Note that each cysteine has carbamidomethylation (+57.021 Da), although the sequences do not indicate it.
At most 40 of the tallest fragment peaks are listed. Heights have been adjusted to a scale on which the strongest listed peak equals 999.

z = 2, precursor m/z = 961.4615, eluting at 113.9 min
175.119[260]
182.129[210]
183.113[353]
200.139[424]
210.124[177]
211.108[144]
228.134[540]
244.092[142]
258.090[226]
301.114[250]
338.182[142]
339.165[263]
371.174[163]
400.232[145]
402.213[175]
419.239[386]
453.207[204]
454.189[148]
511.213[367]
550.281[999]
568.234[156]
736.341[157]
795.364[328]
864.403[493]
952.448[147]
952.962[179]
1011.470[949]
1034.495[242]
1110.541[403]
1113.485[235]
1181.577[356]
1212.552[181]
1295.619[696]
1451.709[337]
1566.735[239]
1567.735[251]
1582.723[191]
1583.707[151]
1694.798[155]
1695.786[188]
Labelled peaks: y1 = 175.119, y3 = 419.239, y4 = 550.281, y6 = 736.341, y8 = 864.403, y9 = 1011.470, y10 = 1110.541, y11 = 1181.577, y12 = 1295.619, y14 = 1451.709, y15 = 1566.735, y16 = 1694.798, b2 = 228.134, y3-NH3 = 402.213, b2-H2O = 210.124, b2-NH3 = 211.108, b3-H2O = 338.182, b3-NH3 = 339.165, b4-H2O = 453.207, b4-NH3 = 454.189, b5-NH3 = 511.213, b8-NH3 = 795.364, b16-H2O = 1582.723, b16-NH3 = 1583.707, a2 = 200.139, int(QD) = 244.092, int(QDG) = 301.114, y15 isotope = 1567.735
Best hit: QVQDGVNAVFGAADMPFR, probability 99%
Mods: none
Molecular formula: C84H128N24O26S
Calculated monoisotopic mass: 1920.9152 Da
Bond coverage: 12 of 17
Protein: Amidohydrolase domain protein (SPO0955, Q5LUU7)
Location: 288-305
Precursor neutral mass: 1920.908 Da

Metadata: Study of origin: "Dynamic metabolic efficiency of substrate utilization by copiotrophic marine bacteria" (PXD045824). Organisms in this study: Alteromonas macleodii and Ruegeria pomeroyi DSS-3. Sample details: strain: DSS-3; material: cells; medium: glucose + acetate. Protease used: trypsin. The instrument used was Orbitrap Fusion.